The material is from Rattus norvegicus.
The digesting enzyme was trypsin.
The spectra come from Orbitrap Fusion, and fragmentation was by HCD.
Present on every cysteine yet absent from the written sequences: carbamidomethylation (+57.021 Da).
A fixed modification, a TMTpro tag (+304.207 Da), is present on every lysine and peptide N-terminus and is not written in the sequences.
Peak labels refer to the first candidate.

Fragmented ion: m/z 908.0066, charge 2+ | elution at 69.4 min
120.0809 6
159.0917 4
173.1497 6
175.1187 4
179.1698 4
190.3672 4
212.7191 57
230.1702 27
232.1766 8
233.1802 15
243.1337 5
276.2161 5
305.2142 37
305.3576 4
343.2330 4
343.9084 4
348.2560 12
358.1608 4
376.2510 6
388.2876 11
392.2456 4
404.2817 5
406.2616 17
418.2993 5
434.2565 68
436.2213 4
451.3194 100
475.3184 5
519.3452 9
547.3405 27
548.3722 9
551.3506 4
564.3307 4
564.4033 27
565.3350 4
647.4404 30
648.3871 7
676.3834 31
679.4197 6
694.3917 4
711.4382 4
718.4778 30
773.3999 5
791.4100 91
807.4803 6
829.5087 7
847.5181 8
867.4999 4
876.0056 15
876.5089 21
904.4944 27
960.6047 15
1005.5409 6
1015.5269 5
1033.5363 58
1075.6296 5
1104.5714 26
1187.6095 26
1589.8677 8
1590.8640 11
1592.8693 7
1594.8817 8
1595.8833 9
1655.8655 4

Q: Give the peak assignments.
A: 451.3194 -> y(1) | 564.4033 -> y(2) | 711.4382 -> y(3) | 434.2565 -> b(1) | 547.3405 -> b(2) | 676.3834 -> b(3) | 791.4100 -> b(4) | 904.4944 -> b(5) | 1033.5363 -> b(6) | 1104.5714 -> b(7) | 647.4404 -> y(3)-CH4SO | 718.4778 -> y(4)-CH4SO | 847.5181 -> y(5)-CH4SO | 960.6047 -> y(6)-CH4SO | 1075.6296 -> y(7)-CH4SO | 773.3999 -> b(4)-H2O | 1015.5269 -> b(6)-H2O | 1187.6095 -> b(8)-CH4SO | 406.2616 -> a(1) | 519.3452 -> a(2) | 648.3871 -> a(3) | 1005.5409 -> a(6) | 876.0056 -> precursor-CH4SO^2 | 243.1337 -> int. LE | 358.1608 -> int. LED | 305.2142 -> tag ion | 876.5089 -> precursor-CH4SO^2+i

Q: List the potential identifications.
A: ELEDLEAM[Oxidation]IK
Posterior probability: 99%

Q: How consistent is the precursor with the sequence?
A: Calculated m/z: 908.0069; error: -0.3 ppm.

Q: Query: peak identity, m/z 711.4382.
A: The ion y(3) gives the peak at m/z 711.4382; it corresponds to the last 3 residues (MIK), charge 1+.